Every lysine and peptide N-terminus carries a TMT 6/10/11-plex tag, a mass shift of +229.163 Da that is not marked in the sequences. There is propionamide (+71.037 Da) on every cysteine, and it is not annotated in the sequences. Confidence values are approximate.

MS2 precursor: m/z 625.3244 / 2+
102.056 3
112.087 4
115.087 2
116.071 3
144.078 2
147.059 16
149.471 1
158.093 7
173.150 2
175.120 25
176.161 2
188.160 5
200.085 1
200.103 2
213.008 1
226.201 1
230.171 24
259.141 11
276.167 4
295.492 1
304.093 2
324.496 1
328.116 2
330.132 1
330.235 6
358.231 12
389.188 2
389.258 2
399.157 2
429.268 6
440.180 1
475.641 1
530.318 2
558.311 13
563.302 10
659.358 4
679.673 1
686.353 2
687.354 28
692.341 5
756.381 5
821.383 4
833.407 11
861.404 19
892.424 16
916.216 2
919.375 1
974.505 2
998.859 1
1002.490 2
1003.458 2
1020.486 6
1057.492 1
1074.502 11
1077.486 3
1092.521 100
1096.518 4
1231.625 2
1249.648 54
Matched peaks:
102.056	immonium E
112.087	immonium R-NH3
158.093	y1-NH3
175.120	y1
230.171	intact tag
259.141	y2-NH3
276.167	y2
330.132	AEE internal
330.235	a1
358.231	b1
389.188	CIT internal
389.258	y3
429.268	b2
530.318	a3
558.311	b3
563.302	y4
659.358	a4
687.354	b4
692.341	y5
821.383	y6
833.407	a5
861.404	b5
892.424	y7
1249.648	precursor
Proposed peptide: QAEECITR (99%)
Modified residues: only the fixed ones
Error: +0.6 ppm
Matched intensity: 59%
Organism: Mus musculus
Neutral mass: 1248.634 Da
Order taken from the database: none

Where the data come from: The biological material was derived from Mus musculus. The study asks how loss of fatty acid 2-hydroxylase (FA2H), the cause of spastic paraplegia 35, changes the protein make-up of central nervous system myelin. Brain myelin from wild-type and FA2H knockout mice aged 6, 13 and 17 months was compared by TMT-labelled quantitative proteomics. Recorded for this sample: material: brain myelin; mixed conditions: wild type and FA2H knockout at 6, 13 and 17 months. Protein digestion was performed with trypsin. The spectra were recorded on LTQ Orbitrap Velos. The peak lists were processed by MaxQuant, which moves fragments of known charge to their 1+ m/z.